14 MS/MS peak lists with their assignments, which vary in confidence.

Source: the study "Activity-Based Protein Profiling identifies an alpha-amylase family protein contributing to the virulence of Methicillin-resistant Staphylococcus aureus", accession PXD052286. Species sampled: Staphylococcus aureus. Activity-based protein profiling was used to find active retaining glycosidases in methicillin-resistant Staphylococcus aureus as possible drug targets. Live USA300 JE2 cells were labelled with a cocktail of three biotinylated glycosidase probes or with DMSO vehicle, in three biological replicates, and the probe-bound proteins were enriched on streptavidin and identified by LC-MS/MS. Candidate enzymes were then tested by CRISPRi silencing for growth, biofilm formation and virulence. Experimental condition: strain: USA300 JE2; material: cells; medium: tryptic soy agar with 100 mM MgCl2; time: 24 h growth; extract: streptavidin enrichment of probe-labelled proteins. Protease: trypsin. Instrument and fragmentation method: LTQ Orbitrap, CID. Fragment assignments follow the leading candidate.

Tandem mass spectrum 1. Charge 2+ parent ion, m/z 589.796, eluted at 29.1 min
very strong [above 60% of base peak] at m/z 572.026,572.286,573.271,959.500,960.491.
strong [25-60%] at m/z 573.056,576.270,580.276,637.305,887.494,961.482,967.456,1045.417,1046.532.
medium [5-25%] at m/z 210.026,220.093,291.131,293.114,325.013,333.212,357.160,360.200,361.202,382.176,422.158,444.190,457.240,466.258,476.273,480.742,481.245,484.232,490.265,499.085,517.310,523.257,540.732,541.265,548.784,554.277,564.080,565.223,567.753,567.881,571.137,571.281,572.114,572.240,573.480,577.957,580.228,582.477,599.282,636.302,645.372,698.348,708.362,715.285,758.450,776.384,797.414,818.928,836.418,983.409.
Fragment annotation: y2 at 220.093, y5 at 599.282, y6 at 698.348, y7 at 797.414, y8^2 at 480.742, b3 at 382.176, b4 at 481.245, b8 at 959.500, b9 at 1046.532
Best match: FAYVVHELSN
How sure: 99%
Molecular formula: C55H79N13O16
Explained intensity: 16%

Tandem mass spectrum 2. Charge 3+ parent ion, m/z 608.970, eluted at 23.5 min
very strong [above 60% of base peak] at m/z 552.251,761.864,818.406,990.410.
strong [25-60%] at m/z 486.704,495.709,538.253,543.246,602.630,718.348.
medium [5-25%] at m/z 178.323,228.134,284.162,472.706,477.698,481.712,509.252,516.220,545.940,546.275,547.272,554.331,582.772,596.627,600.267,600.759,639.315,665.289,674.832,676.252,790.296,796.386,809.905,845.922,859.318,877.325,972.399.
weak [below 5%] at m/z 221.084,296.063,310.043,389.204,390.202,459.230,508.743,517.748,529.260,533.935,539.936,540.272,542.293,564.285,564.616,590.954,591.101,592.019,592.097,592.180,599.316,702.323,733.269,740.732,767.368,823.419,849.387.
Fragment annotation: y7 at 823.419, y9^2 at 509.252, y10^2 at 582.772, y11^2 at 639.315, y12^2 at 674.832, y13^2 at 718.348, y14^2 at 761.864, y15^2 at 818.406, y15^3 at 545.940, b4 at 389.204, b6 at 547.272, b3-H2O at 284.162, b6-H2O at 529.260, p-H2O^3 at 602.630, y15^3 isotope at 546.275
Best match: STLSSAIM[+15.9949]GHPSYEVTK selected as M+1
How sure: 99%
Molecular formula: C78H126N20O28S
Explained intensity: 33%

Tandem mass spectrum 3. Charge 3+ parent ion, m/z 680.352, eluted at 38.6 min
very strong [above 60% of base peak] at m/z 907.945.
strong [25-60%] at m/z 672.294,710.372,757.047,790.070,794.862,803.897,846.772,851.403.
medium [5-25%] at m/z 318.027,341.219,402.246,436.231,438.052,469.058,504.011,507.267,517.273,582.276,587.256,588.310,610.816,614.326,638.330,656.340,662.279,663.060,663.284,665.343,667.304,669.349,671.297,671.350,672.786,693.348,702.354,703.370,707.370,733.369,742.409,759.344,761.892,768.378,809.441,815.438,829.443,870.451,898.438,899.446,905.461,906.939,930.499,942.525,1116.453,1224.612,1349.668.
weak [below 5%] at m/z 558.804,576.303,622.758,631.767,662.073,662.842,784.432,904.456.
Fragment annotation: y4 at 402.246, y5 at 517.273, y6 at 588.310, y7 at 702.354, y8 at 815.438, y13^2 at 665.343, y18^2 at 906.939, b7 at 710.372, b8 at 809.441, b12 at 1224.612, y13-H2O^2 at 656.340
Best match: IIDPDGVVQASEINADGIGR
How sure: 90%
Molecular formula: C86H143N25O32
Explained intensity: 17%

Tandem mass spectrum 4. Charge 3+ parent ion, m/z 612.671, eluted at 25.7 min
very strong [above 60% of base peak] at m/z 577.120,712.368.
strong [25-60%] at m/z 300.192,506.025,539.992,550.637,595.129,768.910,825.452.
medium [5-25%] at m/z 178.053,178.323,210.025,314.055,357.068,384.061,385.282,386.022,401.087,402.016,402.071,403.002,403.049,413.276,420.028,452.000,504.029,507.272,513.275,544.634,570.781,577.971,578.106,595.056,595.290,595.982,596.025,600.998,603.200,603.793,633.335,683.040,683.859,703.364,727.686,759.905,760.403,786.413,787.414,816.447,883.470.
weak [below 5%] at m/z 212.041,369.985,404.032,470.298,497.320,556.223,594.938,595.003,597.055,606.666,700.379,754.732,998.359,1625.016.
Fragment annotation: y12^2 at 633.335, y13^2 at 683.859, y14^2 at 712.368, y15^2 at 768.910, y16^2 at 825.452, y16^3 at 550.637, b3 at 300.192, b4 at 413.276, b5 at 470.298, y14-H2O^2 at 703.364, y15-H2O^2 at 759.905, y15-NH3^2 at 760.403, y16-H2O^2 at 816.447, a4 at 385.282, p-H2O^3 at 606.666
Best match: SVLIGTNTAEAHPVIASR
How sure: 90%
Molecular formula: C79H134N24O26
Explained intensity: 41%

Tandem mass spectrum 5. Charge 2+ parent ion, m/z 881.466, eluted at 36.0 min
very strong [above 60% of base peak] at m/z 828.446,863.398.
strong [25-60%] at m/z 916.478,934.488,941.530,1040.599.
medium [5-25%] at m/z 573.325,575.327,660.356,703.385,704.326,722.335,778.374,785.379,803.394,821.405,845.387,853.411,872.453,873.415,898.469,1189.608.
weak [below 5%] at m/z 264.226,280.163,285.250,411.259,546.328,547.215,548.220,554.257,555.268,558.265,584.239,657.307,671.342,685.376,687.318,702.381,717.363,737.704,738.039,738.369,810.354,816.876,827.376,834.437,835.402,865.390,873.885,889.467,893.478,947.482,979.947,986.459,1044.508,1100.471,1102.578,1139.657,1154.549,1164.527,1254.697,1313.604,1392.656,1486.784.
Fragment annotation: y5 at 573.325, y6 at 660.356, y8 at 828.446, y9 at 941.530, y10 at 1040.599, y11 at 1139.657, y12 at 1254.697, b7 at 722.335, b8 at 821.405, b9 at 934.488, b11 at 1102.578, b12 at 1189.608, b15 at 1486.784, b7-H2O at 704.326, b8-H2O at 803.394, b9-H2O at 916.478
Best match: TATYADVVLPASPSLEK
How sure: 99%
Molecular formula: C79H128N18O27
Explained intensity: 55%

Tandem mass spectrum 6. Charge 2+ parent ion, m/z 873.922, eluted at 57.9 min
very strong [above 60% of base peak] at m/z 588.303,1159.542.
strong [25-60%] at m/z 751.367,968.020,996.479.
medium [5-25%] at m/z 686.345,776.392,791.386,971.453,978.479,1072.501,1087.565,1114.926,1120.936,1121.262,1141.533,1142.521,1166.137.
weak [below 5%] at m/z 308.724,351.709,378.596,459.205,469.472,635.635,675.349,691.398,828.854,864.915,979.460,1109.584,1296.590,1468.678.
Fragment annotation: y5 at 588.303, y6 at 751.367, y8 at 971.453, y9 at 1072.501, b7 at 675.349, b8 at 776.392, b10 at 996.479, b11 at 1159.542, b14 at 1468.678, b10-NH3 at 979.460, b11-H2O at 1141.533, b11-NH3 at 1142.521, p-H2O^2 at 864.915
Best match: ALFNASATGYYPPDLF
How sure: 90%
Molecular formula: C84H115N17O24
Explained intensity: 71%

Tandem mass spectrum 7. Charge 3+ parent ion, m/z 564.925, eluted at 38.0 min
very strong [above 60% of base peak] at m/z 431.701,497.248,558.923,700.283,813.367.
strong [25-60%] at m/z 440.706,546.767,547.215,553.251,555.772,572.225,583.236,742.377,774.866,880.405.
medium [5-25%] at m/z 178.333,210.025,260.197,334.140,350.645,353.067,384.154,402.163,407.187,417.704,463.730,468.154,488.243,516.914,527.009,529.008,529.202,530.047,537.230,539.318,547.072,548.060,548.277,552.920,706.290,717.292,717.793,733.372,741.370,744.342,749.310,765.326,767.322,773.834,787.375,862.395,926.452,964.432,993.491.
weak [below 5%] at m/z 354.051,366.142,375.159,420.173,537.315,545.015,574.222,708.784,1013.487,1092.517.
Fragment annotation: -
Best match: not identified

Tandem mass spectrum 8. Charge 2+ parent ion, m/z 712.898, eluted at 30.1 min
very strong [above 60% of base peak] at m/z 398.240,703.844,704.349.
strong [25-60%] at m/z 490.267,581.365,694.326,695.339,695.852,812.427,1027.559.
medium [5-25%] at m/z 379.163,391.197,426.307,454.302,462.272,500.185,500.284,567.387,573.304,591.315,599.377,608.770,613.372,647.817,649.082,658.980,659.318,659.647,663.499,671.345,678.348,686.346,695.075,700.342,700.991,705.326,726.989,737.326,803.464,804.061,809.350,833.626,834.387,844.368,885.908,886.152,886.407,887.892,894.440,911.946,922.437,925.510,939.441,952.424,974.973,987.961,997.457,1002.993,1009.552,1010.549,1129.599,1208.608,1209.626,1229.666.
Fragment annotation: y4 at 398.240, y9 at 812.427, y10 at 925.510, y12 at 1129.599, b5 at 500.284, b6 at 613.372, b11 at 1027.559, b11-H2O at 1009.552, b11-H2O isotope at 1010.549
Best match: PVVGFIGGQTAPPGK
How sure: 75%

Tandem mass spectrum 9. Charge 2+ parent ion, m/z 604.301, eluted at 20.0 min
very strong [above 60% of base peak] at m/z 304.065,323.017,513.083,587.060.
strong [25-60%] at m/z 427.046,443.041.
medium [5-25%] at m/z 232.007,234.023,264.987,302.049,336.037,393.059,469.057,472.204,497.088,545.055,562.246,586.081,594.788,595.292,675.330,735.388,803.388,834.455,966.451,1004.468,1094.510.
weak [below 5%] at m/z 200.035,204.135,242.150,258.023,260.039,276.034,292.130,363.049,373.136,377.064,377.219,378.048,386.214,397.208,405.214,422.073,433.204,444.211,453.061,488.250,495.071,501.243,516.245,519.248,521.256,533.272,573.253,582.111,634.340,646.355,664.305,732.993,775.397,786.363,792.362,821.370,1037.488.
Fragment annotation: y2 at 204.135, y4 at 433.204, y5 at 562.246, y6 at 675.330, y7 at 803.388, y8 at 966.451, y9 at 1037.488, y9^2 at 519.248, y10 at 1094.510, b3 at 242.150, b4 at 405.214, b5 at 533.272, b6 at 646.355, b7 at 775.397, b9 at 1004.468, y7-NH3 at 786.363, b5-NH3 at 516.245, a4 at 377.219, p-H2O^2 at 595.292
Best match: IGAYQIENDGK
How sure: 90%
Molecular formula: C52H82N14O19
Explained intensity: 14%

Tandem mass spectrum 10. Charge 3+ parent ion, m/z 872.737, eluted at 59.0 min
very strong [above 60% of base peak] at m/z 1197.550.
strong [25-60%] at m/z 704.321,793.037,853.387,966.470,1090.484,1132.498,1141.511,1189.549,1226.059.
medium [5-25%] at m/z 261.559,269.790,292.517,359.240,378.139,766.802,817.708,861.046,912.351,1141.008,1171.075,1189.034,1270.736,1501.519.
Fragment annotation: b8 at 853.387, b9 at 966.470, b19^2 at 1090.484, b20^2 at 1141.008, b21^2 at 1197.550, b22^2 at 1226.059, b20-NH3^2 at 1132.498, b21-NH3^2 at 1189.034, b20^2 isotope at 1141.511
Best match: LVHGDAMELPFEDNSFDYVTIGF
How sure: 90%
Molecular formula: C120H170N26O38S
Explained intensity: 52%

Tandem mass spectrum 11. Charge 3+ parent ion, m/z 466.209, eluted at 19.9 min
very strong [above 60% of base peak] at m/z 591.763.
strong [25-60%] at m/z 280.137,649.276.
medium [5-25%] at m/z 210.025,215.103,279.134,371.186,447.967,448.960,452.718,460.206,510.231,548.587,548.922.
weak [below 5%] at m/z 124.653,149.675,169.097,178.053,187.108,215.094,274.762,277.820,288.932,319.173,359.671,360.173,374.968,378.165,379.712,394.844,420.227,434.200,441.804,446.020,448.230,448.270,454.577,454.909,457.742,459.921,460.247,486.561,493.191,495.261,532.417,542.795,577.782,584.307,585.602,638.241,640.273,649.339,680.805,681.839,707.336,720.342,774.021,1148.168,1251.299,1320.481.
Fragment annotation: y3 at 319.173, y4 at 434.200, y7^2 at 371.186, y8^2 at 452.718, y9^2 at 510.231, y10^2 at 591.763, y10^3 at 394.844, y11^2 at 649.276, b2 at 215.103, b3 at 378.165, b4 at 493.191, y11-H2O^2 at 640.273, b5-H2O at 638.241, a2 at 187.108, p-H2O^3 at 460.206
Best match: VDYDYGHIN[+0.9840]GSR
How sure: 98%
Molecular formula: C60H85N17O22
Explained intensity: 55%

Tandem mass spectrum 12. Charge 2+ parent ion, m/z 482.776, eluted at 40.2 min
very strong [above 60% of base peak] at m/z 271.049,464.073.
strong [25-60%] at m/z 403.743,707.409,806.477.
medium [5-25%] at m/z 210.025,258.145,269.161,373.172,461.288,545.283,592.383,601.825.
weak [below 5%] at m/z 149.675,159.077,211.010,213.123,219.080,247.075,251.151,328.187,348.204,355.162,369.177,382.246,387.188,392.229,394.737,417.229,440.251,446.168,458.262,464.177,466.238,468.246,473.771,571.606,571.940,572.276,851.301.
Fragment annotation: y2 at 269.161, y3 at 382.246, y5 at 592.383, y6 at 707.409, y7 at 806.477, y7^2 at 403.743, b2 at 159.077, b3 at 258.145, b4 at 373.172, b8^2 at 417.229, y2-H2O at 251.151, y4-H2O at 461.288, y7-H2O^2 at 394.737, b4-H2O at 355.162, b5-H2O at 468.246, p-H2O^2 at 473.771, VDL internal at 328.187, PIH internal at 348.204
Best match: SAVDLPIHL
How sure: 99%
Molecular formula: C44H73N11O13
Explained intensity: 38%

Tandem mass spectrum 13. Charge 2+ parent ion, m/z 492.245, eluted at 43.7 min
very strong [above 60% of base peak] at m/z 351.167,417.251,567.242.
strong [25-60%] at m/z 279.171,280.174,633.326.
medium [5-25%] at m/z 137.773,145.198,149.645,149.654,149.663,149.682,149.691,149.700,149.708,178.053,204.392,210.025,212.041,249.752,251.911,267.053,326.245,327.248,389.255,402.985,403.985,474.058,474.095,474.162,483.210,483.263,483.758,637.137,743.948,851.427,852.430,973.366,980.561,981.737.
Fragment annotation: -
Best match: unidentified

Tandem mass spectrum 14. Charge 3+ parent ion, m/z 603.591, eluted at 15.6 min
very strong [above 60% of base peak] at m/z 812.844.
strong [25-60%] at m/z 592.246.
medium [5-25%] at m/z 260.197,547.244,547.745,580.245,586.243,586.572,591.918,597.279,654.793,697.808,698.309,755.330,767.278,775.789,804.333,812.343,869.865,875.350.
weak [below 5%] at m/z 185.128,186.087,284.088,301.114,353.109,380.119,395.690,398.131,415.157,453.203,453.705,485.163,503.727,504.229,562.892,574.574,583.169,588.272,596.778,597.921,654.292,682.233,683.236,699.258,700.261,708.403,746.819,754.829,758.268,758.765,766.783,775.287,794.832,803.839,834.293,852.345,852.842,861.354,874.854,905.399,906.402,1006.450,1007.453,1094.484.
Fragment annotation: y2 at 260.197, y6^2 at 395.690, y7 at 905.399, y7^2 at 453.203, y8 at 1006.450, y8^2 at 503.727, y9^2 at 547.244, y10^2 at 596.778, y11^2 at 654.292, y12^2 at 697.808, y13^2 at 754.829, y14^2 at 812.343, b2 at 186.087, b3 at 301.114, b4 at 415.157, b14^2 at 775.287, b3-NH3 at 284.088, b4-NH3 at 398.131, b5-NH3 at 485.163, b7-NH3 at 699.258, y8 isotope at 1007.453
Best match: ANDNSDVSTN[+0.9840]DYHDIK
How sure: 98%
Molecular formula: C73H109N21O33
Explained intensity: 17%